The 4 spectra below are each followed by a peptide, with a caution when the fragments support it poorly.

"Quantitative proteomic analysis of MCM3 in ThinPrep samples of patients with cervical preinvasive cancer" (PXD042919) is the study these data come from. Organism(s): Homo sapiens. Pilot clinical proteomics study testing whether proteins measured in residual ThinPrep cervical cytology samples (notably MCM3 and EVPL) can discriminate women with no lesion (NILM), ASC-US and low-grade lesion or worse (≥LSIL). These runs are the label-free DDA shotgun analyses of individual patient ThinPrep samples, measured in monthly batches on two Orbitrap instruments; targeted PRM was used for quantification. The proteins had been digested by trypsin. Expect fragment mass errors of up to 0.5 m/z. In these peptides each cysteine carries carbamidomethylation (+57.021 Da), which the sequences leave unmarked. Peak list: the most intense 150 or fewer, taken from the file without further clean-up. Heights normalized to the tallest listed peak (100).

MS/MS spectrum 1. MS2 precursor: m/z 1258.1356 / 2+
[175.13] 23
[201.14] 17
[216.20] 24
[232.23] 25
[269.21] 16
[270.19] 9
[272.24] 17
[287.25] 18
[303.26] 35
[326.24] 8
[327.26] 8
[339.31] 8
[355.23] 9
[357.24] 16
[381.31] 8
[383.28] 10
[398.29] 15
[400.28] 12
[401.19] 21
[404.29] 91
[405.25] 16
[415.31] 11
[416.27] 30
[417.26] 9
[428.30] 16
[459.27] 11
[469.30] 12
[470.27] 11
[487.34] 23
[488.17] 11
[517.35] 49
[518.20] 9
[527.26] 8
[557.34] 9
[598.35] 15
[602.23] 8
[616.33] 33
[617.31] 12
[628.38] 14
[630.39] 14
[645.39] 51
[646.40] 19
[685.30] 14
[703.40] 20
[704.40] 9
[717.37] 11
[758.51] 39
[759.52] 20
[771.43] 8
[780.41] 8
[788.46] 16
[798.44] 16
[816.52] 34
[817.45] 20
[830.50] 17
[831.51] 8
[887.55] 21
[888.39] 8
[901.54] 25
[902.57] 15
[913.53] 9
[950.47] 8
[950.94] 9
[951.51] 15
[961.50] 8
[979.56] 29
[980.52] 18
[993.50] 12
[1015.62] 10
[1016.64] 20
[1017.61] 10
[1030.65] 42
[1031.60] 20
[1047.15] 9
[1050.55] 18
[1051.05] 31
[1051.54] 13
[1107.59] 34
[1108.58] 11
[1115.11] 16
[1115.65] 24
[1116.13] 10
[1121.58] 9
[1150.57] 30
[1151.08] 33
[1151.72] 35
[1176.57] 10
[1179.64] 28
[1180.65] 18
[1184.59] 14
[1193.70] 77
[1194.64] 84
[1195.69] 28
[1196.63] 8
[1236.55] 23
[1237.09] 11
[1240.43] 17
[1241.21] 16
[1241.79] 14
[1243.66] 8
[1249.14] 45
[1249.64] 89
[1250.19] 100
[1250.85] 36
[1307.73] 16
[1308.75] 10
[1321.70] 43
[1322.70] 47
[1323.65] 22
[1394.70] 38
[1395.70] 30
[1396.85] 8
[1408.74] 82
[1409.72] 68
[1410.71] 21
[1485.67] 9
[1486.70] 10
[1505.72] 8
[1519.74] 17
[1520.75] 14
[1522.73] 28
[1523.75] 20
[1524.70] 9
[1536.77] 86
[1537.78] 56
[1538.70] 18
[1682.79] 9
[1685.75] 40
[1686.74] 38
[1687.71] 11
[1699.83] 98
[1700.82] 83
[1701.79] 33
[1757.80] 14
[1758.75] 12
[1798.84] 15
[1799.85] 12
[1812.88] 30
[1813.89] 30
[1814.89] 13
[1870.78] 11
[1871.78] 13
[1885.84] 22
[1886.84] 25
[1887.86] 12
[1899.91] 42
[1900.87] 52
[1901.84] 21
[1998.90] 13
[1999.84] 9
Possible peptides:
* SKAEAESLYQSKYEE(me)LQITAGR - 0.45
* SKAEAESLYQSKYE(me)ELQITAGR - 0.40
Assignments, assuming the first:
1699.83: y14+
404.29: y4+
1536.77: y13+
1194.64: b11+
1700.82: y14+ 13C
1408.74: y12+
1193.70: y10+
1409.72: y12+ 13C
1537.78: y13+ 13C
1900.87: y16+ 13C
645.39: y6+
517.35: y5+
1322.70: b12+
1249.14: p-H2O++
1321.70: y11+
1030.65: y9+
1899.91: y16+
758.51: y7+
303.26: y3+
816.52: b8+
1107.59: b10+
616.33: b6+
1813.89: y15+ 13C
1812.88: y15+
416.27: b4+
1150.57: y20++
979.56: b9+
1195.69: b11+ 13C
232.23: y2+
901.54: y8+
216.20: b2+
175.13: y1+
487.34: b5+
1323.65: b12+ 13C
817.45: b8+ 13C
703.40: b7+
759.52: y7+ 13C
1031.60: y9+ 13C
646.40: y6+ 13C
1050.55: y18++
980.52: b9+ 13C
287.25: b3+
788.46: a8+
1115.11: y19++
405.25: y4+ 13C
269.21: b3-H2O+
798.44: b8-H2O+
398.29: b4-H2O+
902.57: y8+ 13C
951.51: a9+
598.35: b6-H2O+
628.38: y6-NH3+
685.30: b7-H2O+
1757.80: b15+
1758.75: b15+ 13C
469.30: b5-H2O+
617.31: b6+ 13C
459.27: a5+
1108.58: b10+ 13C
1486.70: b13+ 13C
1176.57: b11-H2O+
417.26: b4+ 13C
704.40: b7+ 13C
1485.67: b13+
518.20: y5+ 13C
961.50: b9-H2O+

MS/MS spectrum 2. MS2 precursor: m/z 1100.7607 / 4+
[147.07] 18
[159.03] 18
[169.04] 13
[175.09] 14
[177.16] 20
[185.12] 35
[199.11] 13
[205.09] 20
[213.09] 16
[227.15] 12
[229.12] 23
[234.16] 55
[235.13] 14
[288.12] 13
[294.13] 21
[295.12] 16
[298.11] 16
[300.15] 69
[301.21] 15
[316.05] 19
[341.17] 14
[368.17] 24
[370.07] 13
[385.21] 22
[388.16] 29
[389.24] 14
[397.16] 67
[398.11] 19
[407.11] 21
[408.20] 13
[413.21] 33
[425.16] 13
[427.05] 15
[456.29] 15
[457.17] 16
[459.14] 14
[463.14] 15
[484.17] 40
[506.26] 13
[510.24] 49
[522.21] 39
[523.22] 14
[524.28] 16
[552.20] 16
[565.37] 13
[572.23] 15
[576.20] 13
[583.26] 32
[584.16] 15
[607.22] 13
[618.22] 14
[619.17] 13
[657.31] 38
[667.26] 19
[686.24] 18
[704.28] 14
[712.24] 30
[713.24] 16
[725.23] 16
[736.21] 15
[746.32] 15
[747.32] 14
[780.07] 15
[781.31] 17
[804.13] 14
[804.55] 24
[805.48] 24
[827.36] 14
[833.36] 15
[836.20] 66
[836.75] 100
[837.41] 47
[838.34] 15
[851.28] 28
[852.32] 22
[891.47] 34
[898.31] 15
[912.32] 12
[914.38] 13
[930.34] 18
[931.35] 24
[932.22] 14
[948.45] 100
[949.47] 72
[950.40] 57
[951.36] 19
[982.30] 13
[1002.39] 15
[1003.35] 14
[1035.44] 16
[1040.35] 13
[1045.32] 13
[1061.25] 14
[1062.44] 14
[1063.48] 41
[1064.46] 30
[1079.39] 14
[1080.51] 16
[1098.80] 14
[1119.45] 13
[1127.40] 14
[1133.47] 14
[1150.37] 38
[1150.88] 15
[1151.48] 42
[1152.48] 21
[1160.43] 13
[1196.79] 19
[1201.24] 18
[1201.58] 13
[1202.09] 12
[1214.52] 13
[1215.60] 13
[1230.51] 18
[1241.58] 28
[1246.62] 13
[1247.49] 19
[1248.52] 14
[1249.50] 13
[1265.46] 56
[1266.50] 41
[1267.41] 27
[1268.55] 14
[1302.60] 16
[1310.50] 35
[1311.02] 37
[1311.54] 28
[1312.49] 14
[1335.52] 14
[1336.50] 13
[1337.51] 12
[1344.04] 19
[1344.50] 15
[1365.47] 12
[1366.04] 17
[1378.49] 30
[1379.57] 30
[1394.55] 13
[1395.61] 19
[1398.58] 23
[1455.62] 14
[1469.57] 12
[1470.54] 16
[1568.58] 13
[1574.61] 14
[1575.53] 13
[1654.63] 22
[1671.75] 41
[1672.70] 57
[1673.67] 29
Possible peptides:
* GFYPSDIAVEWESN(deam)GQPENNYKTTPPVLDSDGSFFLYSK - 0.40
* GFYPSDIAVEWESNGQPENN(deam)YKTTPPVLDSDGSFFLYSK - 0.05
* something else - 0.55
Assignments, assuming the first:
948.45: y8+
949.47: y8+ 13C
397.16: y3+
1265.46: y11+ or b11+
234.16: y2+
510.24: y4+
1063.48: y9+
1671.75: y15+
657.31: y5+
1150.37: y10+
1310.50: y23++
891.47: y7+
1064.46: y9+ 13C
851.28: b8+
368.17: b3+
205.09: b2+
398.11: y3+ 13C
667.26: b6+
1247.49: b11-H2O+ or y11-H2O+
159.03: Imm-W
147.07: y1+
552.20: b5+
833.36: b8-H2O+
1133.47: y10-NH3+
1079.39: b10+
1394.55: b12+

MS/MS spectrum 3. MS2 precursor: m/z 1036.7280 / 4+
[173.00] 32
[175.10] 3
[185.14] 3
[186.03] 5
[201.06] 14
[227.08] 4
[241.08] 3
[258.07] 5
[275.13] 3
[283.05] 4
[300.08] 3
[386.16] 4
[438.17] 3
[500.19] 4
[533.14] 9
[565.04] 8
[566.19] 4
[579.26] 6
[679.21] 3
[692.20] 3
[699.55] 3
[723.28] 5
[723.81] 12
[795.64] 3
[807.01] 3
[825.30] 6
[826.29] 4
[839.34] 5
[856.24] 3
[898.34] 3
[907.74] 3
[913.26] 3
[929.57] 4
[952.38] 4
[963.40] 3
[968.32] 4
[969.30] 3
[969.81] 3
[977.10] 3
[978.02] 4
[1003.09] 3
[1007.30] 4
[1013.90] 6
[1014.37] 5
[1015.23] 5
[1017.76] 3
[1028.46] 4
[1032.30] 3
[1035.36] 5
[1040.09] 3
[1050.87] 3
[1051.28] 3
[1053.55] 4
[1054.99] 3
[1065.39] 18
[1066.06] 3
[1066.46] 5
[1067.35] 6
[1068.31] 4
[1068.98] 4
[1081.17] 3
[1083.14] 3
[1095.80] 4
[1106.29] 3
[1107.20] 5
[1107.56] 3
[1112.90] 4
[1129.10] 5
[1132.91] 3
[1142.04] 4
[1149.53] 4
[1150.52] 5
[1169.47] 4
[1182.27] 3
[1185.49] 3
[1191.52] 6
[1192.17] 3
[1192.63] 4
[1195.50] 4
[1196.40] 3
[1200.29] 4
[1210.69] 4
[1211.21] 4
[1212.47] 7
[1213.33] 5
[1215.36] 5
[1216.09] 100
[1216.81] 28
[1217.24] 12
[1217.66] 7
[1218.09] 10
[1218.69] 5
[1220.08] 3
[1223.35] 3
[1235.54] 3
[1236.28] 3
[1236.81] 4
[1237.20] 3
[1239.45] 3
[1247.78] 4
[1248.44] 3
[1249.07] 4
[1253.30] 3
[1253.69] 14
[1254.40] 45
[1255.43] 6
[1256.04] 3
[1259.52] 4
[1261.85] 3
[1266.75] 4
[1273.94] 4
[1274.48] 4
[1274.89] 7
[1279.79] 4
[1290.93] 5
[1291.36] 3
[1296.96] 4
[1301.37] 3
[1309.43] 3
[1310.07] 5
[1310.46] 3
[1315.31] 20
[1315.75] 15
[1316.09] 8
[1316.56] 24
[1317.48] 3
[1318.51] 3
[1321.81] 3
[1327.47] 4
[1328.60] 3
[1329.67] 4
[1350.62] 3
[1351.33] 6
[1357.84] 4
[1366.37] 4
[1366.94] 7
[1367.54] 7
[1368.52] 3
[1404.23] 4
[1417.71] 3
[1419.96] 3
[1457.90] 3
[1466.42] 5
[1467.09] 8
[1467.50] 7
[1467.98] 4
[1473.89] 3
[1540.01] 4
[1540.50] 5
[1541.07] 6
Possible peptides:
* SLGQNPTEAELRDMMSEIDRDGNGTVDFPE(me)FLGMMAR - 0.70
* something else - 0.30
Assignments:
173.00: a2+
1315.31: y35+++
1065.39: y9+
1253.69: y33+++
201.06: b2+
533.14: y9++
1467.09: b27++
565.04: y5+
1212.47: y10+
825.30: y7+
258.07: b3+
1213.33: y10+ 13C
386.16: b4+
968.32: y8+
566.19: y5+ 13C
826.29: y7+ 13C
1327.47: y11+
500.19: b5+
175.10: y1+
969.30: y8+ 13C
1328.60: y11+ 13C
898.34: b9+

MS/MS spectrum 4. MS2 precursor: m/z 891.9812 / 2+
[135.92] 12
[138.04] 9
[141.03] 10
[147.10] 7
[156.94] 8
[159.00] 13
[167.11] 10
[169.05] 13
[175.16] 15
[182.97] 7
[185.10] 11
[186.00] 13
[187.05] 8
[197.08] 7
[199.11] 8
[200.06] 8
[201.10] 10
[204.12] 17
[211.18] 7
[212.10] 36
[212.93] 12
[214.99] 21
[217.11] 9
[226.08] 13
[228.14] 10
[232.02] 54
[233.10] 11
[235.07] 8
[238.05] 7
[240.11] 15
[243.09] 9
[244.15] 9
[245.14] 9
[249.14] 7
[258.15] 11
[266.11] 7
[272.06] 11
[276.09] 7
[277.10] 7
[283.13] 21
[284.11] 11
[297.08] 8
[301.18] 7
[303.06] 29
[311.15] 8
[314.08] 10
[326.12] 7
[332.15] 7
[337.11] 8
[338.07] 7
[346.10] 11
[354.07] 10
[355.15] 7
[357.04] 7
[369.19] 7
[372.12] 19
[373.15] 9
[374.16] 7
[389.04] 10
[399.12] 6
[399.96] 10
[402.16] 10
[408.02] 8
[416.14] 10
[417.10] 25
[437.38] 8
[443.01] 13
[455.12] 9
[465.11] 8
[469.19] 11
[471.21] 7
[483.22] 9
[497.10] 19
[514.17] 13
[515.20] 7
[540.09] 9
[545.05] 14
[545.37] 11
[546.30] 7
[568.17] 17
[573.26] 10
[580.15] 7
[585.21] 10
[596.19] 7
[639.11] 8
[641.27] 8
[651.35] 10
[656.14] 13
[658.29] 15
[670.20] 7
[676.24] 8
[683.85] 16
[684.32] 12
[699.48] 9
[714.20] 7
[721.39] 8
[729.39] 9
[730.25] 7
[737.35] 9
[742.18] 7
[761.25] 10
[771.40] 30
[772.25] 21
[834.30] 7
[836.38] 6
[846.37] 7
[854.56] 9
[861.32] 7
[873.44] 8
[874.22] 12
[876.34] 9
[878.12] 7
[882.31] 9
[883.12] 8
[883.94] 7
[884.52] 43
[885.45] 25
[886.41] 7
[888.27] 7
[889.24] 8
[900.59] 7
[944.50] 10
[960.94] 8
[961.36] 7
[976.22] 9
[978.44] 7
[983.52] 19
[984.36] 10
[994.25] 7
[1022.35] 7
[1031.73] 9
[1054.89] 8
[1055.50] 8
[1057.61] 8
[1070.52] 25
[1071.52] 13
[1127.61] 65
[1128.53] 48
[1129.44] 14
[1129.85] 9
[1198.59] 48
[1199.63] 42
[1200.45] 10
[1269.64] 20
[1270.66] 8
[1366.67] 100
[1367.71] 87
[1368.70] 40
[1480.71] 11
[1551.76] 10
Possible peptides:
* ACANPAAGSVILLE(me)NLR - 0.90
Assignments:
1366.67: y13+
1367.71: y13+ 13C
1127.61: y10+
232.02: b2+
1128.53: y10+ 13C
1198.59: y11+
884.52: y7+
1199.63: y11+ 13C
771.40: y6+
303.06: b3+
1070.52: y9+
417.10: b4+
885.45: y7+ 13C
1269.64: y12+
983.52: y8+
497.10: b5-NH3+
568.17: b6-NH3+
683.85: y13++
658.29: y5+
175.16: y1+
656.14: b7+
514.17: b5+
1071.52: y9+ 13C
545.37: y4+
1480.71: y14+
984.36: y8+ 13C
389.04: a4+
402.16: y3+
585.21: b6+
1551.76: y15+
882.31: b10-NH3+
639.11: b7-NH3+
641.27: y5-NH3+
1270.66: y12+ 13C
399.12: b4-H2O+